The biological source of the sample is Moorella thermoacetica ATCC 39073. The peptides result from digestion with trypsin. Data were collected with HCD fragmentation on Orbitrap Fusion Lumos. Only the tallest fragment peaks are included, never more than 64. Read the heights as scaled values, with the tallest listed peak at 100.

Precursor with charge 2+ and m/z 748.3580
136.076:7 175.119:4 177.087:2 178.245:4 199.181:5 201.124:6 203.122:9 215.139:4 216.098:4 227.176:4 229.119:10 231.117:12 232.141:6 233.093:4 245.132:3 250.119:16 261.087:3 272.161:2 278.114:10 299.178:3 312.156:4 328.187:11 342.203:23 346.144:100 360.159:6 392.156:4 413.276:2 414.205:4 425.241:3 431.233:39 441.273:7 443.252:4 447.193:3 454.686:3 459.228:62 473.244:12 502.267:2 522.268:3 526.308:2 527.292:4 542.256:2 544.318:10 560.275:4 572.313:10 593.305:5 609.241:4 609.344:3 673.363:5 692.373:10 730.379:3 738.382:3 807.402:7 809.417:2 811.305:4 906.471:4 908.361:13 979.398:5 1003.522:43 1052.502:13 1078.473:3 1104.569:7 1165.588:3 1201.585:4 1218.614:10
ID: NYNTPVDVAAFER [90%]
Mods: none; Formula: C66H98N18O22; Precursor mass error: -5.9 ppm; Matched intensity: 24%; Bond coverage: 9 of 12; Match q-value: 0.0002; From protein: DNA methylase N-4/N-6 (Moth_0639, Q2RKS2); Position in protein: 168-180; Neutral mass: 1494.701 Da
Peak labels:
mz,ion
1003.522,y9
250.119,a2
278.114,b2
1218.614,y11
692.373,y6
136.076,immonium Y
807.402,y7
1104.569,y10
593.305,y5
175.119,y1
906.471,y8
392.156,b3
312.156,int. PVD
1201.585,y11-NH3
522.268,y4
261.087,b2-NH3
502.267,y9++